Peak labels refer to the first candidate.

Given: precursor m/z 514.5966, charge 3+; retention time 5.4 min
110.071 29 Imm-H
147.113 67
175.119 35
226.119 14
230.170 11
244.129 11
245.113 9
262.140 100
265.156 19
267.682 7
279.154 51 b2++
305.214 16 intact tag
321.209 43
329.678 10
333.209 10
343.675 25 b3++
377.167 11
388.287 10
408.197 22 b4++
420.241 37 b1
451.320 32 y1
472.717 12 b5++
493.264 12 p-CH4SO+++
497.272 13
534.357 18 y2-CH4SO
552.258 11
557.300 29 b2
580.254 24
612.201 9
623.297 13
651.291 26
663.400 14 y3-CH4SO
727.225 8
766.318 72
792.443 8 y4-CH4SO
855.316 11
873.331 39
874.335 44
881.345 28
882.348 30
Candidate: [TMTpro]-N[Deamidated]HEEEM[Oxidation]K[TMTpro]
Posterior probability: 0.99
PTMs: a TMTpro tag on the N-terminus, deamidation on N1, oxidation on M6 and a TMTpro tag on K7 | Calculated monoisotopic mass: 1540.7689 Da | Mass error: -0.6 ppm | Backbone bonds with an ion: 6 of 6 | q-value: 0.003 | Order not fixed by the main ion series: none

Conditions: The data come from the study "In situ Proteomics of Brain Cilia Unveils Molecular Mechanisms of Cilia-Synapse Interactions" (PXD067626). The analysed material came from Mus musculus. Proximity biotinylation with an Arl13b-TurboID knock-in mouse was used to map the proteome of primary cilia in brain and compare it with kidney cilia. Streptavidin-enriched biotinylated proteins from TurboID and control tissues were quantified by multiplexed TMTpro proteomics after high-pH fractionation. Sample conditions: extract: streptavidin-enriched biotinylated proteins; fraction: fraction 2. Proteins were digested with trypsin. The spectra were recorded with HCD fragmentation.